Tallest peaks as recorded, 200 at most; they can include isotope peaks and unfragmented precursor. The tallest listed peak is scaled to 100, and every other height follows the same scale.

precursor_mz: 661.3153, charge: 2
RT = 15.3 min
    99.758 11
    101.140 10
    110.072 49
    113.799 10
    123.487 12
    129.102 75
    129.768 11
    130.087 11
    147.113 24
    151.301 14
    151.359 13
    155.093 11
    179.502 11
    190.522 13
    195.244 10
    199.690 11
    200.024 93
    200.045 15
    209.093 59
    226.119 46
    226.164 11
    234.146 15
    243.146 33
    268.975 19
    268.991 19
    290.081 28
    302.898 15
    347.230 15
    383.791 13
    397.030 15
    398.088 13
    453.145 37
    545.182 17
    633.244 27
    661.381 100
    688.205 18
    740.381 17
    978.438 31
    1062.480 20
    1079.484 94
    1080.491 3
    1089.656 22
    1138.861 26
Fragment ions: 129.102 y1-H2O, 130.087 y1-NH3, 147.113 y1, 226.119 b2-NH3, 234.146 y2, 243.146 b2, 347.230 y3, 978.438 y9, 1079.484 y10, 1080.491 y10 13C
Possible peptides: {"NKTESDANDLSK": "fairly confident, 90%"}
Elemental formula: C52H88N16O24
Calculated monoisotopic mass: 1320.6157 Da
Share of listed intensity explained: 31%
Measured neutral mass: 1320.616 Da
Order taken from the database: N1-K2, E4-D9

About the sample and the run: The sample: organism: Treponema phagedenis; material: cell pellet. Proteins were subjected to digestion with trypsin. What were the spectra measured on? Q Exactive.